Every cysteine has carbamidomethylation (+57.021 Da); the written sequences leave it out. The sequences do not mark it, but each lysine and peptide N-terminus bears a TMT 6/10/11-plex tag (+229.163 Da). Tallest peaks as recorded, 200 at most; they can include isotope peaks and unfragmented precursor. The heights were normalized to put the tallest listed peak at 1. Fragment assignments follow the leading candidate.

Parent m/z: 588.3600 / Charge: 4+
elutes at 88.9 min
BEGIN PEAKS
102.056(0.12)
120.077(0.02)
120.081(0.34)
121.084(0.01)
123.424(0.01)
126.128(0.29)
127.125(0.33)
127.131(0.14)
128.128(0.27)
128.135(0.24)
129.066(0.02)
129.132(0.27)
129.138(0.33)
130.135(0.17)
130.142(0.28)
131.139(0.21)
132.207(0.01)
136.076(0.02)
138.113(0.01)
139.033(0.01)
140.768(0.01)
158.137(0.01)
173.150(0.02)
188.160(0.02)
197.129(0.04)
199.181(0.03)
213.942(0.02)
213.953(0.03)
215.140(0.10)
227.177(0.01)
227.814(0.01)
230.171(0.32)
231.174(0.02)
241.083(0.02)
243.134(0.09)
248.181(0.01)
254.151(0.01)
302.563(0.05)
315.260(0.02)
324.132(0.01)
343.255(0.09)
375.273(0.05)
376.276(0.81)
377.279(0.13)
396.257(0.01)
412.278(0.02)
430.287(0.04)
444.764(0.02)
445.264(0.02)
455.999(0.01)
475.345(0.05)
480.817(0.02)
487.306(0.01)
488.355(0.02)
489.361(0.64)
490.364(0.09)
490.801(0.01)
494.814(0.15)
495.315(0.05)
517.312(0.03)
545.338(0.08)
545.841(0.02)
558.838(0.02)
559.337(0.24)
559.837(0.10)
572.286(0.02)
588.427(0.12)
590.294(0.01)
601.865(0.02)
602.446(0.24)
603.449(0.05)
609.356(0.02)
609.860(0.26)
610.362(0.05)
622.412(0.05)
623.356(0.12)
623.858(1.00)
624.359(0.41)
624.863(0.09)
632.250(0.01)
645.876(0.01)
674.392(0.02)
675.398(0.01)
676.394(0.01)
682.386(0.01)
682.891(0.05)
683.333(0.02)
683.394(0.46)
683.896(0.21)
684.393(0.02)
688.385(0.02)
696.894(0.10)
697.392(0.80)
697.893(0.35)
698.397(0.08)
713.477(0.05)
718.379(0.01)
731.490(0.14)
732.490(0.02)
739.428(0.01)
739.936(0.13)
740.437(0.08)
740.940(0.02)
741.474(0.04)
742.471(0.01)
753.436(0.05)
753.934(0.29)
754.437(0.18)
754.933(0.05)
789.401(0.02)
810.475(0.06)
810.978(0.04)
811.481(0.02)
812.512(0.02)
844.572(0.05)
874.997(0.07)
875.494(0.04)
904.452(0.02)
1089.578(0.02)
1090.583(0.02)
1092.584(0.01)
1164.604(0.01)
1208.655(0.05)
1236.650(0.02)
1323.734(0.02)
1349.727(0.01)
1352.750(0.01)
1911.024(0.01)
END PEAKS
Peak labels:
| m/z | ion |
|---|---|
| 376.276 | y1 +K |
| 489.361 | y2 +L |
| 602.446 | y3 +I |
| 731.490 | y4 +E |
| 844.572 | y5 +L |
| 343.255 | b1 +L |
| 430.287 | b2 +S |
| 494.814 | b5 2+ +SNK |
| 559.337 | b6 2+ +E |
| 623.858 | b7 2+ +E |
| 697.392 | b8 2+ +F |
| 753.934 | b9 2+ +I |
| 810.475 | b10 2+ +L |
| 874.997 | b11 2+ +E |
| 713.477 | y4-H2O |
| 412.278 | b2-H2O |
| 688.385 | b8-H2O 2+ |
| 315.260 | a1 |
| 199.181 | internal IL-CO |
| 215.140 | internal LE-CO |
| 227.177 | internal IL |
| 243.134 | internal LE |
| 487.306 | internal KE |
| 102.056 | immonium E |
| 120.081 | immonium F |
| 230.171 | tag ion |
| 126.128 | reporter ion |
| 127.125 | reporter ion |
| 127.131 | reporter ion |
| 128.128 | reporter ion |
| 128.135 | reporter ion |
| 129.132 | reporter ion |
| 129.138 | reporter ion |
| 130.135 | reporter ion |
| 130.142 | reporter ion |
| 131.139 | reporter ion |
| 121.084 | immonium F isotope |
| 231.174 | tag ion isotope |
| 377.279 | y1 isotope |
| 490.364 | y2 isotope |
| 495.315 | b5 2+ isotope |
| 559.837 | b6 2+ isotope |
| 603.449 | y3 isotope |
| 624.359 | b7 2+ isotope |
| 624.863 | b7 2+ 2nd isotope |
| 697.893 | b8 2+ isotope |
| 698.397 | b8 2+ 2nd isotope |
| 732.490 | y4 isotope |
| 754.437 | b9 2+ isotope |
| 754.933 | b9 2+ 2nd isotope |
| 810.978 | b10 2+ isotope |
| 811.481 | b10 2+ 2nd isotope |
| 875.494 | b11 2+ isotope |
Interpretation: LSSNKEEFILEILK
Confidence in the match: 90%
Elemental formula: C100[13C]12H187N20[15N]3O30; Monoisotopic mass: 2349.4128 Da; Cleavages seen: 11 of 13; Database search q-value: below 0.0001; Source protein: Titin (Ttn, A2ASS6); Location: 34689-34702; Species: Mus musculus

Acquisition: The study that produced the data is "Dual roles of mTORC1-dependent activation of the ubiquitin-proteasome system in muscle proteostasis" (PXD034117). The sample originates from Mus musculus. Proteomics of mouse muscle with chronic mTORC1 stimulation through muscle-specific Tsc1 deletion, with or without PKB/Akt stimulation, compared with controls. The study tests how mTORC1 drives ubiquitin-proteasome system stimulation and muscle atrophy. Experimental condition: material: skeletal muscle. The digesting enzyme was trypsin. Data acquired on Q Exactive HF.